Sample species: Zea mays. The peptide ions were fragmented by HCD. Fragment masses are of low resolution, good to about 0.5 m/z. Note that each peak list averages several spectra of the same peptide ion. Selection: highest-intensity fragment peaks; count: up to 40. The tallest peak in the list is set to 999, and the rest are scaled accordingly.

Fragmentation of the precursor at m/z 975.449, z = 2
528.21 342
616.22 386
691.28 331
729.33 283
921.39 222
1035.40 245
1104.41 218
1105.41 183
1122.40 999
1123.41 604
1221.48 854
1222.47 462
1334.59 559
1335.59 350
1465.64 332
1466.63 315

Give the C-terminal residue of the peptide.
The residue is lysine (K).

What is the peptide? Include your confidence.
* DGALQMLVSNTEYDEHK - almost certain

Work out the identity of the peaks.
528.21 y4; 691.28 y5; 921.39 y7; 1035.40 y8; 1122.40 y9; 1221.48 y10; 1334.59 y11; 1465.64 y12; 616.22 b6; 729.33 b7; 1104.41 y9-H2O; 1123.41 y9+i; 1222.47 y10+i; 1335.59 y11+i; 1466.63 y12+i

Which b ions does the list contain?
b6 and b7.

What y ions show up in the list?
y4, y5, y7, y8, y9, y10, y11 and y12.